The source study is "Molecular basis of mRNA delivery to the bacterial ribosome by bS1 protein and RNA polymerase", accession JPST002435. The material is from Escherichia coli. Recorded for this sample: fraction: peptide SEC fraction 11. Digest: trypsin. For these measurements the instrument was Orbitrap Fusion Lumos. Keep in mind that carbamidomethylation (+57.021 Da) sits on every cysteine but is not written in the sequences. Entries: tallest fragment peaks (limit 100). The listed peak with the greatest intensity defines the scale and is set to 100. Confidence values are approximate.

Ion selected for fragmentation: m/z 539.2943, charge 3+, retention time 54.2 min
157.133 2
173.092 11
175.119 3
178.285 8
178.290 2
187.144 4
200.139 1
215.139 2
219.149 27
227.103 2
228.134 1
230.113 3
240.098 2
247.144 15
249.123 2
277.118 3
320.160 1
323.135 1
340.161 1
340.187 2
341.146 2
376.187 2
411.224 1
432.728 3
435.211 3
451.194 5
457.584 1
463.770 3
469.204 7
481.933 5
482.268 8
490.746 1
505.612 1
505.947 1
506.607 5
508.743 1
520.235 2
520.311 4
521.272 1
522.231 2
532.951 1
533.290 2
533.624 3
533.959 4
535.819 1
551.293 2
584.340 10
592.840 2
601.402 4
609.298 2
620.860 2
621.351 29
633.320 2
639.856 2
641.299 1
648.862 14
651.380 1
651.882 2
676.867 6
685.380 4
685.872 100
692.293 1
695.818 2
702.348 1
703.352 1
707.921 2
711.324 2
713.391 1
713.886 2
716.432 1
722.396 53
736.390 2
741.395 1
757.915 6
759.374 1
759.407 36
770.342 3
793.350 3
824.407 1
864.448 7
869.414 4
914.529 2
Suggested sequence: TAFEQLFIRPHTR
Estimated confidence: 99%
Modified residues: none | Bond coverage: 7 of 12 | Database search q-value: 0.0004 | Measured neutral mass: 1614.861 Da | Order not fixed by the main ion series: F7-T12
Explained peaks: 175.119 = y1 +R, 463.770 = y7^2, 520.311 = y8^2 +L, 584.340 = y9^2 +Q, 648.862 = y10^2 +E, 722.396 = y11^2 +F, 481.933 = y11^3, 757.915 = y12^2 +A, 505.612 = y12^3, 173.092 = b2 +TA, 320.160 = b3 +F, 639.856 = y10-H2O^2, 713.391 = y11-H2O^2, 713.886 = y11-NH3^2, 533.290 = prec-H2O^3, 533.624 = prec-NH3^3, 482.268 = y11^3 13C, 505.947 = y12^3 13C, 533.959 = prec-NH3^3 13C